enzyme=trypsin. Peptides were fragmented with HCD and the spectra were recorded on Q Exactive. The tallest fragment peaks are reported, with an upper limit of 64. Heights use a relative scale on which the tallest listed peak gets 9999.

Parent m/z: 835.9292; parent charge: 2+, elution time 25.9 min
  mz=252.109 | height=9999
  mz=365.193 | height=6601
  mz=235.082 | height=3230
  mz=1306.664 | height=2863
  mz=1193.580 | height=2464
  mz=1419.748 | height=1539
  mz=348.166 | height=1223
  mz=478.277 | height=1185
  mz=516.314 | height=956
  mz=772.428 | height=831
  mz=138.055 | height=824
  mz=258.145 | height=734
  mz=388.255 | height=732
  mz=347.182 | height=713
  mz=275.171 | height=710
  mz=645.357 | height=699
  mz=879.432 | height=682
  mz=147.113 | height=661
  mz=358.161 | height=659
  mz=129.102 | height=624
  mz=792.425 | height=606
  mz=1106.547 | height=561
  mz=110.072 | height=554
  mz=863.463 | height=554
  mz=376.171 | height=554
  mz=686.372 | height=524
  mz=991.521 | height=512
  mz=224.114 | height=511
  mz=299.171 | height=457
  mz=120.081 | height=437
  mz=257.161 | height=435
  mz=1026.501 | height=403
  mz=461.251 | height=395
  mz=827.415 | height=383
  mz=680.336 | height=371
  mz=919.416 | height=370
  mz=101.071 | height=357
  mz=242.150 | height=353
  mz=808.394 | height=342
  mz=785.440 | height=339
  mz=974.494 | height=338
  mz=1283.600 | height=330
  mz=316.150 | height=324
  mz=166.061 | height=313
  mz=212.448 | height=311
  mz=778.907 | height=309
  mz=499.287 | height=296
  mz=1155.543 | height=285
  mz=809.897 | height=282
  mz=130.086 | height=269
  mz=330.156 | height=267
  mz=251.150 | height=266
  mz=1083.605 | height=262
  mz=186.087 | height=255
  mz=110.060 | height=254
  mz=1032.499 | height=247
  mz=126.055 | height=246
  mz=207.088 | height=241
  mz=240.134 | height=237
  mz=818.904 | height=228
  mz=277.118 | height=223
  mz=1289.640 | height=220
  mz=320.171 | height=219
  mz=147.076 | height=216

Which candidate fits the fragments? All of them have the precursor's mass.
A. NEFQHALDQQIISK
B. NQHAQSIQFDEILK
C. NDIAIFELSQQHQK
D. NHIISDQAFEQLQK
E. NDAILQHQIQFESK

Choice D, NHIISDQAFEQLQK. b and y ions that find a matching peak: 2 for A, 2 for B, 3 for C, 22 for D and 2 for E.

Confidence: near certain
Peak assignments: immonium Q 101.071, immonium H 110.072, immonium F 120.081, y1-H2O 129.102, y1-NH3 130.086, y1 147.113, a2 224.114, b2-NH3 235.082, internal-QL 242.150, internal-HI 251.150, b2 252.109, y2-H2O 257.161, y2-NH3 258.145, y2 275.171, internal-FE 277.118, internal-ISD 316.150, b3-H2O 347.182, b3-NH3 348.166, b3 365.193, y3 388.255, b4-NH3 461.251, b4 478.277, y4-NH3 499.287, y4 516.314, y5 645.357, b6 680.336, y13²⁺ 778.907, y6 792.425, b7 808.394, precursor-NH3²⁺ 827.415, y7 863.463, b8 879.432, y8-NH3 974.494, y8 991.521, b9 1026.501, y9 1106.547, b10 1155.543, y10 1193.580, b11 1283.600, y11-NH3 1289.640, y11 1306.664, y12 1419.748